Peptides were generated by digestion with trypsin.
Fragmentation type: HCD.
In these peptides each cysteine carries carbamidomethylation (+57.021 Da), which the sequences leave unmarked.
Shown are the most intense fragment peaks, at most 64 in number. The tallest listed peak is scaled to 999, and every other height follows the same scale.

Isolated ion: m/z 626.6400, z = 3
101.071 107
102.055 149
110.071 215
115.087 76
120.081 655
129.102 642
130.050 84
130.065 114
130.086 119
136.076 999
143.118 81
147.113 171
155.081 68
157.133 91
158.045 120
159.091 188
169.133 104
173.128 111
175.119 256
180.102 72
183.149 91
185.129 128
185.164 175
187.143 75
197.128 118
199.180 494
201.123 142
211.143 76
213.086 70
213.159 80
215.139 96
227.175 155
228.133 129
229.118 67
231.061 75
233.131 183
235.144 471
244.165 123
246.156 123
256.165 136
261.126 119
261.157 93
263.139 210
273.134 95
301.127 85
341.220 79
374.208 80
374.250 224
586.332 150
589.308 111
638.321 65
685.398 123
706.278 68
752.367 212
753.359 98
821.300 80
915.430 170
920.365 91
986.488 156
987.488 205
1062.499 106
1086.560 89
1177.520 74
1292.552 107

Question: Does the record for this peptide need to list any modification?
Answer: Yes, it carries oxidation on M3.

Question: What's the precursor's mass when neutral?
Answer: 1876.898 Da [(m/z − 1.00728) × 3].

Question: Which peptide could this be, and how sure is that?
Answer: LIM(ox)LVDDFYYGRDGGK
Confidence: 0.99
Not ruled out: none found

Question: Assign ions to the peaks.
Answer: 136.076 Y immonium, 120.081 F immonium, 129.102 y1-H2O, 199.180 a2, 752.367 y7, 147.113 y1, 915.430 y8, 227.175 b2, 130.086 y1-NH3, 589.308 y6, 1292.552 y11, 1062.499 y9, 261.157 y3, 374.208 b3, 1177.520 y10

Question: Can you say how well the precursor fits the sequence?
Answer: The calculated m/z is 626.6416, so the error is -2.5 ppm.